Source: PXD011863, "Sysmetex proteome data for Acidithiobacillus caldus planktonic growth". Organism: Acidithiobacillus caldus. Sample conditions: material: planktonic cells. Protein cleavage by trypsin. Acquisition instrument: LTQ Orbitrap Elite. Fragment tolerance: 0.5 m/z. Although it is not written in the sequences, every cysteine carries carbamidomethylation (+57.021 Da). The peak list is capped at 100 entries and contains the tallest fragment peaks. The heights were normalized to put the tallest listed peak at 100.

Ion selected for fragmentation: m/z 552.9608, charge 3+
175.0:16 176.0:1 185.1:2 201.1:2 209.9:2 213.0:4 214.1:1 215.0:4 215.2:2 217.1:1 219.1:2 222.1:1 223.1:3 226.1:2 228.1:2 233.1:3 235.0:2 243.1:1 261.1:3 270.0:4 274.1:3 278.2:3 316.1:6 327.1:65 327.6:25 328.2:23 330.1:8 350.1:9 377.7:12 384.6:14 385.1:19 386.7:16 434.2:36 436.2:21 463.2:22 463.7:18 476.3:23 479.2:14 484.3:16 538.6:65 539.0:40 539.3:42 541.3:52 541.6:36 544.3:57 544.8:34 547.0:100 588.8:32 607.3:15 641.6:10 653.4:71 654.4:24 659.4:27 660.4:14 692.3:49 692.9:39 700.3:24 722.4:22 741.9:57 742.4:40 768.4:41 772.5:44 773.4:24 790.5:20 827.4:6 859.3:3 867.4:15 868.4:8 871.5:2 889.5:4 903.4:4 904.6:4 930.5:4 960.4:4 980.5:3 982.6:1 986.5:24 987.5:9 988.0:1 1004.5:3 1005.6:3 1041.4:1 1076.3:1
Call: ETHLPVIVDPSHAGGK 0.99
Modified residues: none
Chemical formula: C73H117N21O23
Monoisotopic mass: 1655.8631 Da
Precursor mass error: -1.5 ppm
Taxon: Acidithiobacillus caldus
Residues whose order the peaks leave open: E1-L4, P5-V6, P10-A13, G14-K16
Peak identities: 547.0: p-H2O+++, 653.4: y7, 327.1: y7++, 772.5: b7-H2O, 768.4: y8, 434.2: y9++, 588.8: y12++, 659.4: b6-H2O, 986.5: b9-H2O, 773.4: b7-H2O isotope, 654.4: y7 isotope, 463.2: b4-H2O, 436.2: b8-H2O++, 790.5: b7, 385.1: y8++, 867.4: y9, 660.4: b6-H2O isotope, 987.5: b9-H2O isotope, 350.1: b3-H2O, 868.4: y9 isotope, 213.0: b2-H2O, 889.5: b8, 1004.5: b9, 261.1: y3, 980.5: y10, 871.5: b8-H2O